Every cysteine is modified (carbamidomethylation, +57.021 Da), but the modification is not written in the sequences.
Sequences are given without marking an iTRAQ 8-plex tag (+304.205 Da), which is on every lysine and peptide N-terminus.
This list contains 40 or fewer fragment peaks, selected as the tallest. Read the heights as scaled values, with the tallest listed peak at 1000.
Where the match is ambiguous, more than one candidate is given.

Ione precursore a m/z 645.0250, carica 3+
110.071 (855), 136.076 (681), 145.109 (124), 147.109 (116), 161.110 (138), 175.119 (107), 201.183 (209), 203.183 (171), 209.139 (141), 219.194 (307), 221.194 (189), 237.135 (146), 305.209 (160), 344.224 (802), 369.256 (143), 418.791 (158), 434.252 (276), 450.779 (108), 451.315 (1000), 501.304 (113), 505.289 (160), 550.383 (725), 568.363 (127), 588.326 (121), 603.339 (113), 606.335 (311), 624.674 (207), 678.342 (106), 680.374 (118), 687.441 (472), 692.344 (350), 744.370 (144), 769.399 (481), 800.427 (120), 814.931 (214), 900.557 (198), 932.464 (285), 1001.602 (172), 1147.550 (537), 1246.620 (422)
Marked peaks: 110.071 [imm(H)] | 136.076 [imm(Y)] | 209.139 [internal VH-CO] | 237.135 [internal VH] | 305.209 [tag ion] | 344.224 [y(3) 2+] | 434.252 [b(1)] | 450.779 [y(6) 2+] | 451.315 [y(1)] | 501.304 [y(7) 2+] | 505.289 [b(2)] | 550.383 [y(2)] | 588.326 [b(3)-H2O] | 606.335 [b(3)] | 687.441 [y(3)] | 692.344 [b(10) 2+] | 769.399 [b(4)] | 900.557 [y(6)] | 932.464 [b(5)] | 1001.602 [y(7)] | 1147.550 [b(8)] | 1246.620 [b(9)]
Potential peptides:
  EATYYTGGVHVK: 99%
PTMs: only the fixed ones
Elemental formula: C74[13C]14H137N21[15N]2O25
Precursor error: -1.8 ppm
Intensity explained: 75%
Bonds covered: 10 of 11
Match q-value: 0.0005
From protein: Mitochondrial import inner membrane translocase subunit TIM50 (PTTT1_LOCUS1416, A0A8J9X0N9)
Location: 85-96

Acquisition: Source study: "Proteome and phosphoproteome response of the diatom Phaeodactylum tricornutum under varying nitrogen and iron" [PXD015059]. organism=Phaeodactylum tricornutum. Sample details: material: cells. Digestion enzyme: trypsin. The experiment used LTQ Orbitrap Velos as its mass spectrometer.